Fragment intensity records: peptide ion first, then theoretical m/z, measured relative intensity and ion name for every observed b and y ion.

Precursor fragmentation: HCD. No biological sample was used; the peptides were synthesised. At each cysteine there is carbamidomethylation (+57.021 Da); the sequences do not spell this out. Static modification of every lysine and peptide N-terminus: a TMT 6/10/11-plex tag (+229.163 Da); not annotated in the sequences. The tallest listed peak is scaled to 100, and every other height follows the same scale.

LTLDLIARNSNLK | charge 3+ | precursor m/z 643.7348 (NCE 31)
343.254 | 11 "b1"
376.276 | 11 "y1"
444.302 | 4 "b2"
480.793 | 1 "y6 2+"
489.360 | 5 "y2"
516.312 | 2 "y7 2+"
557.386 | 2 "b3"
563.363 | 9 "b8 2+"
572.854 | 2 "y8 2+"
603.403 | 5 "y3"
620.385 | 6 "b9 2+"
629.396 | 100 "y9 2+"
663.901 | 2 "b10 2+"
672.413 | 50 "b4"
686.909 | 4 "y10 2+"
690.435 | 7 "y4"
720.922 | 3 "b11 2+"
743.451 | 5 "y11 2+"
777.464 | 4 "b12 2+"
785.497 | 15 "b5"
793.975 | 24 "y12 2+"
804.478 | 9 "y5"
898.581 | 7 "b6"
969.618 | 3 "b7"

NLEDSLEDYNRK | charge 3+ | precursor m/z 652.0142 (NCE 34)
266.692 | 3 "y2 2+"
323.714 | 3 "y3 2+"
344.213 | 20 "b1"
376.276 | 21 "y1"
405.245 | 100 "y4 2+"
457.297 | 8 "b2"
462.759 | 32 "y5 2+"
583.822 | 1 "y7 2+"
586.340 | 13 "b3"
627.338 | 57 "y8 2+"
684.852 | 10 "y9 2+"
701.367 | 45 "b4"
749.373 | 7 "y10 2+"
788.399 | 18 "b5"
789.883 | 3 "b11 2+"
805.915 | 7 "y11 2+"
809.483 | 3 "y4"
901.483 | 31 "b6"
924.510 | 3 "y5"
1030.525 | 8 "b7"
1145.552 | 18 "b8"

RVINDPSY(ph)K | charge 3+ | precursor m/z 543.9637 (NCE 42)
193.639 | 10 "b1 2+"
243.174 | 3 "b2 2+"
299.716 | 2 "b3 2+"
353.672 | 1 "y3 2+"
356.737 | 14 "b4 2+"
376.276 | 12 "y1"
386.271 | 4 "b1"
402.199 | 12 "y4 2+"
414.250 | 100 "b5 2+"
462.777 | 1 "b6 2+"
485.340 | 1 "b2"
506.293 | 2 "b7 2+"
598.424 | 1 "b3"
619.305 | 7 "y2"
706.337 | 8 "y3"
712.467 | 4 "b4"
803.390 | 17 "y4"
827.494 | 7 "b5"

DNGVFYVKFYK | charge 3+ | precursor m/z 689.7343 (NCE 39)
345.197 | 55 "b1"
376.276 | 100 "y1"
459.240 | 16 "b2"
516.262 | 28 "b3"
522.336 | 24 "y4 2+"
539.339 | 44 "y2"
571.871 | 12 "y5 2+"
615.330 | 55 "b4"
653.402 | 19 "y6 2+"
686.407 | 56 "y3"
691.398 | 49 "b8 2+"
726.936 | 29 "y7 2+"
762.398 | 45 "b5"
764.932 | 20 "b9 2+"
776.471 | 6 "y8 2+"
804.981 | 16 "y9 2+"
846.464 | 18 "b10 2+"
862.003 | 21 "y10 2+"
925.462 | 32 "b6"
1024.530 | 20 "b7"
1043.665 | 16 "y4"
1142.734 | 11 "y5"

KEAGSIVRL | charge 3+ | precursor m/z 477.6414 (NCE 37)
132.102 | 6 "y1"
288.203 | 3 "y2"
294.218 | 11 "b1 2+"
358.739 | 31 "b2 2+"
387.271 | 4 "y3"
394.258 | 11 "b3 2+"
422.768 | 12 "b4 2+"
466.284 | 100 "b5 2+"
500.355 | 2 "y4"
522.826 | 78 "b6 2+"
572.361 | 37 "b7 2+"
587.388 | 3 "y5"
644.409 | 10 "y6"
715.446 | 11 "y7"
844.489 | 7 "y8"
931.561 | 3 "b5"
1044.645 | 2 "b6"

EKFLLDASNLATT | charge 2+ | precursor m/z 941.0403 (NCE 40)
120.066 | 2 "y1"
221.113 | 3 "y2"
359.213 | 5 "b1"
602.871 | 100 "b6 2+"
638.389 | 30 "b7 2+"
681.905 | 28 "b8 2+"
716.471 | 7 "b2"
738.927 | 38 "b9 2+"
795.469 | 3 "b10 2+"
830.987 | 1 "b11 2+"
863.539 | 8 "b3"
976.623 | 8 "b4"
1089.707 | 3 "b5"
1204.734 | 11 "b6"
1275.771 | 2 "b7"
1362.803 | 2 "b8"
1476.846 | 2 "b9"

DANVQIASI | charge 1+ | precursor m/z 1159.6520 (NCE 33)
345.197 | 14 "b1"
416.234 | 12 "b2"
530.277 | 52 "b3"
629.346 | 49 "b4"
757.404 | 100 "b5"
870.488 | 45 "b6"
941.525 | 30 "b7"
1028.557 | 10 "b8"